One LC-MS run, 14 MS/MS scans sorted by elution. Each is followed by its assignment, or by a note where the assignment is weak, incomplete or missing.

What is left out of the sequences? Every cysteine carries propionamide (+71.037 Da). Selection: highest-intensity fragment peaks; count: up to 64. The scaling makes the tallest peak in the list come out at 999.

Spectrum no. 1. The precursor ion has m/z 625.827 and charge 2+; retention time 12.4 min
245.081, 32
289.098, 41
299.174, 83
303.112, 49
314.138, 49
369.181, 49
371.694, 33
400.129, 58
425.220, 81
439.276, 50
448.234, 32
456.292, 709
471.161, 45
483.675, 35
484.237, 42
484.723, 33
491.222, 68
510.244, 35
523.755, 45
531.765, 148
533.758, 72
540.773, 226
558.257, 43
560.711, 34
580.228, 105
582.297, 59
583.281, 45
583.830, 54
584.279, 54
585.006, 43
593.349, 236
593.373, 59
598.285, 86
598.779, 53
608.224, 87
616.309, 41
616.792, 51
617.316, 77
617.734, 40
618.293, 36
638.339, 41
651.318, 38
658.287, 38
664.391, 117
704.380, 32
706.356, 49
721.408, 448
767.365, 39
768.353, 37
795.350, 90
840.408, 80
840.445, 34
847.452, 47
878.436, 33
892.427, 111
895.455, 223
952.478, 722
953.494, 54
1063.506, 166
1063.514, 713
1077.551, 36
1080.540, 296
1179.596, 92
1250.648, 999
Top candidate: AVQGCGAHPAIR (near certain, 99%)
Share of listed intensity explained: 68%
Source protein: Neurofibromin (NF1, P21359)
Precursor neutral mass: 1249.639 Da
Identified fragments:
  1250.648 precursor
  952.478 y(9)
  1063.514 y(10)-NH3
  456.292 y(4)
  721.408 y(7)
  1080.540 y(10)
  593.349 y(5)
  540.773 y(10)^2
  895.455 y(8)
  664.391 y(6)
  1179.596 y(11)
  795.350 b(8)
  299.174 b(3)
  617.316 precursor-NH3^2
  303.112 internal-CGA
  289.098 internal-GCG
  767.365 a(8)
  658.287 b(7)
  878.436 y(8)-NH3
  704.380 y(7)-NH3
  448.234 y(8)^2

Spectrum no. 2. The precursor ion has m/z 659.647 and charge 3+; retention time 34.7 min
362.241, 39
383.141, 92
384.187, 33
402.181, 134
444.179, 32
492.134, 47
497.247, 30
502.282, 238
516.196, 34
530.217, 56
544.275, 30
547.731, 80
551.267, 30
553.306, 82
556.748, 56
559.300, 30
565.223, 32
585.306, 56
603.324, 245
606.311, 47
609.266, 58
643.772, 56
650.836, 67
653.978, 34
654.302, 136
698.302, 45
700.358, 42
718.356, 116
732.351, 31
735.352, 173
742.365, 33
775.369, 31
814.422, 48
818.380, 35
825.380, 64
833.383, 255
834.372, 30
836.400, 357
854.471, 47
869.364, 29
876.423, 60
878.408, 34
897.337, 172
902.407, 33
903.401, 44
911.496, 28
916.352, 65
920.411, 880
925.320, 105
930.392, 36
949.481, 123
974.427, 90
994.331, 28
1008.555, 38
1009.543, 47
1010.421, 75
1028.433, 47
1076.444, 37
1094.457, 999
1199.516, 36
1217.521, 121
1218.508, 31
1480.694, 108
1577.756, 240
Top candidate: QPCPSESDIITEEDKSK (very likely, 90%)
Share of listed intensity explained: 24%
Source protein: PC4 and SFRS1-interacting protein (PSIP1, O75475)
Precursor neutral mass: 1975.919 Da
Identified fragments:
  836.400 y(7)
  1577.756 y(14)
  735.352 y(6)
  897.337 b(8)-H2O
  949.481 y(8)
  1480.694 y(13)
  383.141 b(3)-NH3
  1010.421 b(9)-H2O
  606.311 y(5)
  1028.433 b(9)
  362.241 y(3)
  818.380 y(7)-H2O
  653.978 precursor-NH3^3
  516.196 internal-PSESD
  732.351 y(13)-NH3^2

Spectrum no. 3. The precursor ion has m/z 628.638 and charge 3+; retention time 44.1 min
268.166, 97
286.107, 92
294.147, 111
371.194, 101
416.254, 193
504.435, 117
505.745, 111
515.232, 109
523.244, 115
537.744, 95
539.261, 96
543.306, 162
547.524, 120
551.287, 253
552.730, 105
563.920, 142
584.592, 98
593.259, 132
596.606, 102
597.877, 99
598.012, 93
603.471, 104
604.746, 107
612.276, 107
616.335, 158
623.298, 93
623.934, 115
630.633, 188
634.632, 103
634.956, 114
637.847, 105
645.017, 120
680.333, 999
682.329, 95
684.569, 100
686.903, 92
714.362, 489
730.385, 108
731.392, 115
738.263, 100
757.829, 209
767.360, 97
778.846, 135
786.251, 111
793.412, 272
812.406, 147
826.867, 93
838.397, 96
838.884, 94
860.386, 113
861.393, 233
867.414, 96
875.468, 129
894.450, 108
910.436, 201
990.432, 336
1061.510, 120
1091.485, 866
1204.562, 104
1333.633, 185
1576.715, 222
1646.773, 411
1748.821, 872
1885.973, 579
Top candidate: TIRPMDM(ox)ETIEASVM(ox)K (very likely, 90%)
Share of listed intensity explained: 36%
Source protein: Pyruvate dehydrogenase E1 component subunit beta, mitochondrial (PDHB, P11177)
Precursor neutral mass: 1882.892 Da
Identified fragments:
  680.333 y(6)
  1091.485 b(9)
  714.362 b(6)
  990.432 b(8)
  793.412 y(7)
  551.287 y(5)
  861.393 b(7)
  1333.633 b(11)
  860.386 b(15)-H2O^2
  294.147 y(2)
  894.450 y(8)
  1204.562 b(10)
  537.744 b(9)-NH3^2
  826.867 y(14)-NH3^2

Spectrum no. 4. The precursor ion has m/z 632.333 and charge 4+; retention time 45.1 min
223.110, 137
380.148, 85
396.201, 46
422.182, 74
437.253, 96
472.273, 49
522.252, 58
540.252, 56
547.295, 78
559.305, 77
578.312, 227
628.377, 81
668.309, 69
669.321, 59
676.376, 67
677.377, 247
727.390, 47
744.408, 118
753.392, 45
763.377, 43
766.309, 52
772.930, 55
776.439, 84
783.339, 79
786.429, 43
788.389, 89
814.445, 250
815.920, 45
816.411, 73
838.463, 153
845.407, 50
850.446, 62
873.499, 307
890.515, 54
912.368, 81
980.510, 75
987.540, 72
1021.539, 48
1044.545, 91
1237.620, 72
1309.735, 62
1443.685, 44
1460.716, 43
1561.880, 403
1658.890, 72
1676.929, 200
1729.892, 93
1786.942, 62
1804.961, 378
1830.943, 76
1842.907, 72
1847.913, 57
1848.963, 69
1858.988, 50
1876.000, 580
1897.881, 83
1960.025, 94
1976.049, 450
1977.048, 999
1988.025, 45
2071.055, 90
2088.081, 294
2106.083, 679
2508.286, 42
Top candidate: GLSYETAENPRPVGQLADRPEVK (very likely, 90%)
Share of listed intensity explained: 51%
Source protein: Reticulon-1 (RTN1, Q16799)
Precursor neutral mass: 2525.303 Da
Identified fragments:
  1977.048 y(18)
  2106.083 y(19)
  1876.000 y(17)
  1561.880 y(14)
  1804.961 y(16)
  2088.081 y(19)-H2O
  814.445 y(7)
  838.463 y(15)^2
  1960.025 y(18)-NH3
  1044.545 y(19)-H2O^2
  628.377 y(5)
  559.305 y(15)^3
  980.510 y(18)-NH3^2
  1658.890 y(15)-NH3
  1786.942 y(16)-H2O
  772.930 y(14)-NH3^2
  1858.988 y(17)-NH3
  472.273 y(4)

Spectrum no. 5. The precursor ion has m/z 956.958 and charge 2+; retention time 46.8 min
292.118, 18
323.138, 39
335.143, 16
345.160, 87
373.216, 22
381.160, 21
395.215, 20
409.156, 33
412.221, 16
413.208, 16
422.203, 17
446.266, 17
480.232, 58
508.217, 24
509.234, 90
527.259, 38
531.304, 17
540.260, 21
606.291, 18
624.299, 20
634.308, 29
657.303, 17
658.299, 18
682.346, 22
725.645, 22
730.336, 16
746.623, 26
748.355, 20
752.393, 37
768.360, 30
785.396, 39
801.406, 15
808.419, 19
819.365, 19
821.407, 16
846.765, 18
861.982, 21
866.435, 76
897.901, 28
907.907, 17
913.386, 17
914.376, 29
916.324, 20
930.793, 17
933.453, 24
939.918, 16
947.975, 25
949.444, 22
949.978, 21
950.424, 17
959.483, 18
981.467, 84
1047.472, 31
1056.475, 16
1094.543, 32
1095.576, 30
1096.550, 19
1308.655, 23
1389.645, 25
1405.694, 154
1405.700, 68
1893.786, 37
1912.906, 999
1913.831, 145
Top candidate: VCAYPDVIDPSAHETPK (very likely, 90%)
Share of listed intensity explained: 52%
Source protein: WD repeat-containing protein 47 (WDR47, O94967)
Precursor neutral mass: 1911.901 Da
Identified fragments:
  1912.906 precursor
  1405.694 y(13)
  345.160 b(3)
  981.467 y(9)
  866.435 y(8)
  1094.543 y(10)
  1047.472 b(9)
  508.217 b(4)
  1308.655 y(12)
  682.346 y(6)
  819.365 b(7)

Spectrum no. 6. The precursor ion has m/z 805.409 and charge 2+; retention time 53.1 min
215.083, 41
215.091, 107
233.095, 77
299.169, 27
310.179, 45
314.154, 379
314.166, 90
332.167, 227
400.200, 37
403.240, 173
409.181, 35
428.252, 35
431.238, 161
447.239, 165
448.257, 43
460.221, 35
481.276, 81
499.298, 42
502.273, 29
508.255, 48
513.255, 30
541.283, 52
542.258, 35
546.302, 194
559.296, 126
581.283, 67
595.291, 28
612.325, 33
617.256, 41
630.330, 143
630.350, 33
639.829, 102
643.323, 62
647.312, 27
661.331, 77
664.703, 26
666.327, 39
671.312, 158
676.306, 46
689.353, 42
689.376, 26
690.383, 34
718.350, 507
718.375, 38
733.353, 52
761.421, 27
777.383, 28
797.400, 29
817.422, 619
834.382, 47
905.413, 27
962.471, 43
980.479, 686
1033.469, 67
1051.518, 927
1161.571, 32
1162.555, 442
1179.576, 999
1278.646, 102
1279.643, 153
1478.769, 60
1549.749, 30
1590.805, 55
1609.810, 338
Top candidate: MTVVQAYVGDVHYK (near certain, 99%)
Share of listed intensity explained: 84%
Source protein: Plasma membrane calcium-transporting ATPase 2 (ATP2B2, Q01814)
Precursor neutral mass: 1608.803 Da
Identified fragments:
  1179.576 y(10)
  1051.518 y(9)
  980.479 y(8)
  817.422 y(7)
  718.350 y(6)
  1162.555 y(10)-NH3
  314.154 b(3)-H2O
  1609.810 precursor
  332.167 b(3)
  546.302 y(4)
  403.240 a(4)
  447.239 y(3)
  431.238 b(4)
  1279.643 y(11) isotope
  630.330 b(6)
  559.296 b(5)
  639.829 y(11)^2
  1278.646 y(11)
  233.095 b(2)
  661.331 y(5)
  581.283 y(10)-H2O^2
  643.323 y(5)-H2O
  1478.769 y(13)
  541.283 b(5)-H2O
  310.179 y(2)
  962.471 y(8)-H2O
  689.353 y(12)^2
  215.083 b(2)-H2O
  400.200 internal-VHY
  428.252 internal-TVVQ
  542.258 b(5)-NH3
  409.181 internal-GDVH
  612.325 b(6)-H2O
  1161.571 y(10)-H2O
  299.169 internal-VQA

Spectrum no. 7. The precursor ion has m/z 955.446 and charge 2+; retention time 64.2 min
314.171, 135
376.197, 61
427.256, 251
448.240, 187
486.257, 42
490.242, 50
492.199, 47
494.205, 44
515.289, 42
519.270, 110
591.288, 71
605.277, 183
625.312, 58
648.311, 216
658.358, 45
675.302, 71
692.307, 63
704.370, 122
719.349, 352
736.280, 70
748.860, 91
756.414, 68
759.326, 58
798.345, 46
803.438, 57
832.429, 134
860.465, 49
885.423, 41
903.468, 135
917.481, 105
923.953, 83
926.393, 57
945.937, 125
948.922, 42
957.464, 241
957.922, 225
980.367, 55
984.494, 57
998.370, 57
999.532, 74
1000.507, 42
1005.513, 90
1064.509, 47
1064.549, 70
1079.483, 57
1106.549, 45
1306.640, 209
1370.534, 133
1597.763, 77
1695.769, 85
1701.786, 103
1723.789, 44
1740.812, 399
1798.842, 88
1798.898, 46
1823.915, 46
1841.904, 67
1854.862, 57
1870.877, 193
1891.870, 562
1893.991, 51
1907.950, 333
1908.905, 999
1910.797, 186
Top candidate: DVVLIDDDVECTM(ox)VEK (very likely, 90%)
Share of listed intensity explained: 9%
Source protein: Protein kinase C delta type (PRKCD, Q05655)
Precursor neutral mass: 1908.877 Da
Identified fragments:
  427.256 b(4)
  314.171 b(3)
  1370.534 y(11)
  1695.769 y(14)
  984.494 b(9)
  926.393 y(7)
  885.423 b(8)

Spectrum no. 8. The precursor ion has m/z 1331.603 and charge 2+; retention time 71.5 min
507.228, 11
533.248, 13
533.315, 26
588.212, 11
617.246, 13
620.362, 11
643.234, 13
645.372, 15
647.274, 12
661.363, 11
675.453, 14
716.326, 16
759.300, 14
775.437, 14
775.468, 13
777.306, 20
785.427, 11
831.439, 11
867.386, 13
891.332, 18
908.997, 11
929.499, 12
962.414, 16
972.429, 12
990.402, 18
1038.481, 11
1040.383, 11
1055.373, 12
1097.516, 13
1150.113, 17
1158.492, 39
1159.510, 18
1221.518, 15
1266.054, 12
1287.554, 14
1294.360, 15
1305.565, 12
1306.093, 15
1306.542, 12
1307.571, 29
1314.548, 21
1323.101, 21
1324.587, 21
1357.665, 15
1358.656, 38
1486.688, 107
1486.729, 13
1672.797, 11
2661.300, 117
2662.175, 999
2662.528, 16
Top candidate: ADEMLSEDVSVEPEGDQGLESLQGK (very likely, 90%)
Share of listed intensity explained: 15%
Source protein: Serine/threonine-protein kinase WNK1 (WNK1, Q9H4A3)
Precursor neutral mass: 2661.191 Da
Identified fragments:
  1486.688 y(14)
  1158.492 b(11)-H2O
  1323.101 precursor-NH3^2
  990.402 b(9)
  891.332 b(8)
  962.414 a(9)
  1357.665 y(13)
  1287.554 b(12)-H2O
  647.274 b(6)
  1305.565 b(12)
  1672.797 y(16)
  661.363 y(6)

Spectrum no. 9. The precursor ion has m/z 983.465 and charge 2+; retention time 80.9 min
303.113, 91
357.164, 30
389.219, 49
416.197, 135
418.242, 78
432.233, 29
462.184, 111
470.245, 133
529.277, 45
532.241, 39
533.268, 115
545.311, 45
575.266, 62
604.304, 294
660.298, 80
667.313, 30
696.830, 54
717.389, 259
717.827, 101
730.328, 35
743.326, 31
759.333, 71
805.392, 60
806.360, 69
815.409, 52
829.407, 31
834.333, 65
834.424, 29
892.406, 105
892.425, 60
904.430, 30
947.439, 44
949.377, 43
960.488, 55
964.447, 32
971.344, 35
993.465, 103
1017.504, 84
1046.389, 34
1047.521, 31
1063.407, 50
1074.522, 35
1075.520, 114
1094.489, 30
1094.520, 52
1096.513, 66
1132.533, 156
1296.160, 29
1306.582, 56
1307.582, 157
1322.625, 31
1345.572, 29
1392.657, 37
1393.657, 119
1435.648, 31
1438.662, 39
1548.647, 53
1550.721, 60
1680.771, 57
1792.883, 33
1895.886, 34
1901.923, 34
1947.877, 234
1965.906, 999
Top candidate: CQLLDDLTTSEMEQLR (near certain, 99%)
Share of listed intensity explained: 20%
Source protein: Ubiquitin carboxyl-terminal hydrolase 24 (USP24, Q9UPU5)
Precursor neutral mass: 1964.915 Da
Identified fragments:
  604.304 y(10)^2
  416.197 b(3)
  993.465 y(8)
  303.113 b(2)
  759.333 b(6)
  1550.721 y(13)
  805.392 y(6)
  892.425 y(7)
  1094.520 y(9)
  529.277 b(4)
  545.311 y(4)
  1074.522 b(9)
  1322.625 y(11)

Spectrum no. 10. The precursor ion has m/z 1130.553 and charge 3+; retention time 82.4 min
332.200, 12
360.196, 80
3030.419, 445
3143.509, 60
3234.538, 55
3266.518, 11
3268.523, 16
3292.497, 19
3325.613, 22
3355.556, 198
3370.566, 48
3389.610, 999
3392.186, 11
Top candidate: M(ox)VIPGGIDVNTYLQKPSQGM(ox)TAADDFFQGTR (toss-up, 60%); else other (toss-up, 40%)
Precursor neutral mass: 3388.637 Da
Identified fragments:
  3389.610 precursor
  3030.419 y(28)
  360.196 b(3)
  3143.509 y(29)
  332.200 a(3)

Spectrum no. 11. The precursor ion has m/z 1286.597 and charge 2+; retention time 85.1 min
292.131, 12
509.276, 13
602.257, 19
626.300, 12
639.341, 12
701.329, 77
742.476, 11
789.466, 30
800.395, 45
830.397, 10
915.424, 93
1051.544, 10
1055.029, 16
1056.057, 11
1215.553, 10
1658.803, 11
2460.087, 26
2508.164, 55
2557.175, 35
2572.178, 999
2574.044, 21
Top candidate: YQYFVVDPM(ox)AEYNM(ox)PQYILR (very likely, 90%)
Share of listed intensity explained: 83%
Precursor neutral mass: 2571.179 Da
Identified fragments:
  2572.178 precursor
  915.424 b(7)
  701.329 b(5)
  800.395 b(6)
  789.466 y(6)
  602.257 b(4)
  292.131 b(2)

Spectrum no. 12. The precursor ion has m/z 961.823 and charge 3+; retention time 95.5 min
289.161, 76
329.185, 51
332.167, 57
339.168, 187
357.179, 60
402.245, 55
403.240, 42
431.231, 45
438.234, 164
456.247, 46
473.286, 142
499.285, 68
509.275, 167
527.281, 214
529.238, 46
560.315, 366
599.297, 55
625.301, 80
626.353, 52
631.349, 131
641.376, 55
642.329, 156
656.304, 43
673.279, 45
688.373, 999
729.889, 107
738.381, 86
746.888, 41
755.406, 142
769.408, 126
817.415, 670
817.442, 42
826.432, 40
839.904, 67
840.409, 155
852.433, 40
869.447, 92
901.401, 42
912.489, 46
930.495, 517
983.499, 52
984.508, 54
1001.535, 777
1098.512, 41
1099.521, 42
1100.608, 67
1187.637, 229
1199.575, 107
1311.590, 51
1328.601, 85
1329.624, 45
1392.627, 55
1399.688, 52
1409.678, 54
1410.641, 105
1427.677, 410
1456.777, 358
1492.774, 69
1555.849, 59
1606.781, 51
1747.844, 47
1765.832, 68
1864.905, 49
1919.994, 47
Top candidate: LDLWNLNNDTEVPTASVAIEGASALNR (near certain, 99%)
Share of listed intensity explained: 79%
Source protein: Cytoplasmic dynein 1 intermediate chain 1 (DYNC1I1, O14576)
Precursor neutral mass: 2882.447 Da
Identified fragments:
  688.373 y(7)
  1001.535 y(10)
  817.415 y(8)
  930.495 y(9)
  1427.677 b(12)
  560.315 y(5)
  1456.777 y(15)
  1187.637 y(12)
  527.281 internal-PTASVA
  642.329 b(5)
  473.286 y(4)
  755.406 b(6)
  631.349 y(6)
  769.408 y(16)-H2O^2
  1199.575 b(10)
  1410.641 b(12)-NH3
  869.447 b(7)
  738.381 b(6)-NH3
  1328.601 b(11)
  625.301 b(5)-NH3
  289.161 y(2)
  1765.832 b(16)-H2O
  1100.608 y(11)
  357.179 internal-PTAS
  1555.849 y(16)
  402.245 y(3)
  1409.678 b(12)-H2O
  984.508 y(10)-NH3
  983.499 b(8)
  1399.688 a(12)
  1311.590 b(11)-NH3
  1864.905 b(17)-H2O
  529.238 internal-DLWN
  912.489 y(9)-H2O
  456.247 internal-PTASV
  1099.521 b(9) isotope
  1098.512 b(9)
  852.433 b(7)-NH3

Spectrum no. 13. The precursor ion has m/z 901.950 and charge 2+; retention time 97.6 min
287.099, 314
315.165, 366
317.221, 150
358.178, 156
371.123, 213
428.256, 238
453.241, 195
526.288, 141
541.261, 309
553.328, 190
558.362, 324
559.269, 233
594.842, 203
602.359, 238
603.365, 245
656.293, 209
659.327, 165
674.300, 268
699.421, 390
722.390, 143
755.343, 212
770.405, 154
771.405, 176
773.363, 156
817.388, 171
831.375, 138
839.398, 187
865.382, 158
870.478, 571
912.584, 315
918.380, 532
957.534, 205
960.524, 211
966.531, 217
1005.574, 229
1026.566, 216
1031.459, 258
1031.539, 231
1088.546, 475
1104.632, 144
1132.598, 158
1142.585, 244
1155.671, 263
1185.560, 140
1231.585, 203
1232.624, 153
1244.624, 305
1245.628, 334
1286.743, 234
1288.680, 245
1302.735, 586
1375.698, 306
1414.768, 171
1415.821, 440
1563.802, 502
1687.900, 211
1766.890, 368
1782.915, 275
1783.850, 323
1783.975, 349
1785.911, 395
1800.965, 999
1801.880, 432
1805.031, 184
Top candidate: TAGDTLDVFTM(ox)IDIFK (toss-up, 60%); else other (toss-up, 40%)
Precursor neutral mass: 1801.885 Da
Identified fragments:
  1245.628 y(10) isotope
  541.261 b(6)-H2O
  1244.624 y(10)
  674.300 b(7)
  559.269 b(6)
  966.531 y(8)-CH4SO
  755.343 b(8)-H2O
  656.293 b(7)-H2O
  773.363 b(8)

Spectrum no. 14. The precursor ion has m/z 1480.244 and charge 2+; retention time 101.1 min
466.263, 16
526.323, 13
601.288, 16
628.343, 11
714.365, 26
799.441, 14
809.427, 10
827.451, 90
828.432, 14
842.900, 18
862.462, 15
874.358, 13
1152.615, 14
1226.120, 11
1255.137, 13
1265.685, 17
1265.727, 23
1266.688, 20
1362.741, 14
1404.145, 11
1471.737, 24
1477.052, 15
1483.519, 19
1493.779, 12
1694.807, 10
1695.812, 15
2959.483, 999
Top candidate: SPDTSLLLPDLLPMTDPFGSTSDAVIEK (very likely, 90%)
Share of listed intensity explained: 87%
Source protein: AP2-associated protein kinase 1 (AAK1, Q2M2I8)
Precursor neutral mass: 2958.473 Da
Identified fragments:
  2959.483 precursor
  827.451 b(8)
  714.365 b(7)
  1471.737 precursor-NH3^2
  1266.688 b(12) isotope
  1265.685 b(12)
  601.288 b(6)
  862.462 y(8)
  1695.812 y(16) isotope
  1152.615 b(11)
  1362.741 b(13)
  1493.779 b(14)
  809.427 b(8)-H2O
  1694.807 y(16)

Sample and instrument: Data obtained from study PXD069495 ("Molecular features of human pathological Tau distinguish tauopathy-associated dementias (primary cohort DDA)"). The sample is from Homo sapiens. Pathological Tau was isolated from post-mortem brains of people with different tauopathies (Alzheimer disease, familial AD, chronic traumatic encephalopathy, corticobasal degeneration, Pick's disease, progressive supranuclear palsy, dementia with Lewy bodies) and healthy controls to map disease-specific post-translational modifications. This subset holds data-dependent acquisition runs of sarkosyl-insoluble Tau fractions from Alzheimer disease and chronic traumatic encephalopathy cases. The proteins were cleaved with trypsin. Which instrument? timsTOF Pro.